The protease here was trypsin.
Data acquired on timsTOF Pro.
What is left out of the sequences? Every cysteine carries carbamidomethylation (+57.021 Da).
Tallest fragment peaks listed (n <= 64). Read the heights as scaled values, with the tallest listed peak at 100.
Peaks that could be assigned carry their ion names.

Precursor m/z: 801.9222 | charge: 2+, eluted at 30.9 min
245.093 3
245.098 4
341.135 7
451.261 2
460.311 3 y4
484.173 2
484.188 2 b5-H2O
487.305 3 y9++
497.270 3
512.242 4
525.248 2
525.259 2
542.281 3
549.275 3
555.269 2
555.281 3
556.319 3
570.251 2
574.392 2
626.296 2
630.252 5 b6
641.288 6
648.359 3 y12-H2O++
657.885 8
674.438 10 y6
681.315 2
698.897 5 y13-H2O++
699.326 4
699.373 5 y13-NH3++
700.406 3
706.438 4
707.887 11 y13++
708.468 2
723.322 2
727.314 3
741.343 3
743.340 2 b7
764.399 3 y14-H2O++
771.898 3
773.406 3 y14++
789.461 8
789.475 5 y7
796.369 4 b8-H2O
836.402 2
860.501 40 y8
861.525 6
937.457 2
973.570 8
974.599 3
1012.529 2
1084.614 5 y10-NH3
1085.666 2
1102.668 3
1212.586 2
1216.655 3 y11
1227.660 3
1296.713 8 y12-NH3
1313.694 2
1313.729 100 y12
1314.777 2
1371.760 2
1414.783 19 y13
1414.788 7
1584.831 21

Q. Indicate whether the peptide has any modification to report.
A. No, none.

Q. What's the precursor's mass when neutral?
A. In daltons, 1601.830, from (m/z − 1.00728) × 2.

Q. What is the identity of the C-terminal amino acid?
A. Lysine, i.e. K.

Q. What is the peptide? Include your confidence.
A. GMTPDQLADTLISLK
Assignment confidence: confident

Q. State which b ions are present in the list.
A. b6 and b7.

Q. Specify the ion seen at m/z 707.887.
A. The m/z 707.887 peak is y13++, meaning the last 13 residues (TPDQLADTLISLK), charge 2+.

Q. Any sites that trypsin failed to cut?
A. No, none.